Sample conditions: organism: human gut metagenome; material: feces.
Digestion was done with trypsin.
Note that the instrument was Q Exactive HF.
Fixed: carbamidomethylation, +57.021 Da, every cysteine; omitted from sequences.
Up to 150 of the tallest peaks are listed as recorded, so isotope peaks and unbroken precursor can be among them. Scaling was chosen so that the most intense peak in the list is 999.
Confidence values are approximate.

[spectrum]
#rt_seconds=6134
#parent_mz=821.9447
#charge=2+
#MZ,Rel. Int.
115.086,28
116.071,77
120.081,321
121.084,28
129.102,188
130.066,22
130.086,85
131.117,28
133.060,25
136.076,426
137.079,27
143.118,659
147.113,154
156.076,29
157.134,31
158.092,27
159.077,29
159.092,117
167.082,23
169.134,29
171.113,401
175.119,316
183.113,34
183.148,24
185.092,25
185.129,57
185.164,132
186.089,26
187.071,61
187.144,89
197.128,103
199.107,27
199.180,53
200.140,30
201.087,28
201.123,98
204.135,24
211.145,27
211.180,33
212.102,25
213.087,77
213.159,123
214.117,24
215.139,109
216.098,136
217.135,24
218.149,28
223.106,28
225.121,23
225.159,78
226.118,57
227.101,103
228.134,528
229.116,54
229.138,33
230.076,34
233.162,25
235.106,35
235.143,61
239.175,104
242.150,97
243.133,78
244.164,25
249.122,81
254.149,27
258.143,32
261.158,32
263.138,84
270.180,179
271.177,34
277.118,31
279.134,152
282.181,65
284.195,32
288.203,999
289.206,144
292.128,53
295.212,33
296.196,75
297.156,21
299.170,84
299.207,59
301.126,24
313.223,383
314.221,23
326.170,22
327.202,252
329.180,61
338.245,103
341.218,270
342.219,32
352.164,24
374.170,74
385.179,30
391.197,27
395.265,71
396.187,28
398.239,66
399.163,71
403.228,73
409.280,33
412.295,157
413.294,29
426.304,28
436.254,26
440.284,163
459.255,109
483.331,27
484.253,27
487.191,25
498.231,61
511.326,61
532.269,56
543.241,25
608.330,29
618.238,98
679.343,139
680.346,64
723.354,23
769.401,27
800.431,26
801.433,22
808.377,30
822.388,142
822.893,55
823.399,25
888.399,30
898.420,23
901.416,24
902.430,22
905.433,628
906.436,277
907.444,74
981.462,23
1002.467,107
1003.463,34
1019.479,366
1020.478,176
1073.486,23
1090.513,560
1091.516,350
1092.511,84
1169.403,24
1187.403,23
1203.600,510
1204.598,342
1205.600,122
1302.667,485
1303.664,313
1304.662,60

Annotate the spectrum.
175.119: y1+, 288.203: y2+, 403.228: y3+, 532.269: y4+, 679.343: y5+, 808.377: y6+, 905.433: y7+, 1019.479: y8+, 1090.513: y9+, 1203.600: y10+, 1302.667: y11+, 171.113: b2+, 228.134: b3+, 341.218: b4+, 440.284: b5+, 158.092: y1-NH3+, 271.177: y2-NH3+, 1073.486: y9-NH3+, 143.118: a2+, 200.140: a3+, 313.223: a4+, 157.134: IA-CO internal, 185.129: IA internal, 185.164: IV-CO internal, 186.089: AN internal, 199.107: PE-CO internal, 201.123: DI-CO internal, 212.102: NP internal, 213.159: IV internal, 227.101: PE internal, 229.116: DI internal, 249.122: EF-CO internal, 270.180: GIV internal, 277.118: EF internal, 284.195: IGI internal, 299.170: IAN internal, 374.170: PEF internal, 398.239: VIAN internal, 618.238: PEFED internal, 120.081: imm(F), 121.084: imm(F) 13C, 229.138: b3+ 13C, 289.206: y2+ 13C, 342.219: b4+ 13C, 680.346: y5+ 13C, 906.436: y7+ 13C, 907.444: y7+ 13C2, 1020.478: y8+ 13C, 1091.516: y9+ 13C, 1092.511: y9+ 13C2, 1204.598: y10+ 13C, 1205.600: y10+ 13C2, 1303.664: y11+ 13C, 1304.662: y11+ 13C2

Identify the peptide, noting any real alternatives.
GIGIVIANPEFEDIR (confidence 0.99)